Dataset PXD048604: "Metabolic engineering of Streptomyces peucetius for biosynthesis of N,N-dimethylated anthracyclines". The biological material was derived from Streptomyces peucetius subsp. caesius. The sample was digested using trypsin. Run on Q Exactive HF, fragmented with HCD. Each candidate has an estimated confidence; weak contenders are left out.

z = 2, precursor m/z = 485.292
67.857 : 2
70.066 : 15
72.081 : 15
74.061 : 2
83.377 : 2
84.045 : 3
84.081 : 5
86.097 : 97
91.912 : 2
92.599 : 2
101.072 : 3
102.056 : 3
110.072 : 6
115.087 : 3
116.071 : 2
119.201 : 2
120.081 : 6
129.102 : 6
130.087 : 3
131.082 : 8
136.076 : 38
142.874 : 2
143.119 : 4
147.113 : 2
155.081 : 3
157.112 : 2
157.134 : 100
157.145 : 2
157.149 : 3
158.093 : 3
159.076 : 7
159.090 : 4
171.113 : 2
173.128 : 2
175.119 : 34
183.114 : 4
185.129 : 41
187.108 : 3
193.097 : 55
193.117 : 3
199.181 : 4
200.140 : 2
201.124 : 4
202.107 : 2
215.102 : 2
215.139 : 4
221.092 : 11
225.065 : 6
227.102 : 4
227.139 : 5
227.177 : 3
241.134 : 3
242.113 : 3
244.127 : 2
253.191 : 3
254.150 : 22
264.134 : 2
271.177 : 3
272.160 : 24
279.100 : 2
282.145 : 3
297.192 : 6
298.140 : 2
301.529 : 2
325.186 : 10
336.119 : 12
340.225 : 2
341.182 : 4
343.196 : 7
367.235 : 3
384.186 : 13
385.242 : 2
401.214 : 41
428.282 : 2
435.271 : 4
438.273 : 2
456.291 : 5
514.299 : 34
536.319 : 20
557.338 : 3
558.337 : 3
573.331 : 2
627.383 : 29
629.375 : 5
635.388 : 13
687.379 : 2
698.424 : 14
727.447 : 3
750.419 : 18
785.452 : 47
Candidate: ALSALLPER (confidence 99%)
Chemical formula: C43H76N12O13
Calculated monoisotopic mass: 968.5655 Da
Share of listed intensity explained: 62%
Bonds covered: 6 of 8
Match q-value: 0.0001
Stretches of unproven order: A1-L2, P7-E8
Interpreted peaks:
ion	m/z
a2	157.134
immonium L/I	86.097
y7	785.452
y3	401.214
b2	185.129
y4	514.299
y1	175.119
y5	627.383
b3	272.160
b3-H2O	254.150
immonium P	70.066
y6	698.424
y3-NH3	384.186
b4-H2O	325.186
int SA-CO	131.082
int SA	159.076
b4	343.196
int LL-CO	199.181
int LS-H2O	183.114
int PE	227.102
int LS	201.124
immonium E-H2O	84.045
int LL	227.177
y1-NH3	158.093
immonium E	102.056
b5-H2O	438.273
int LSAL	385.242
int LS-CO	173.128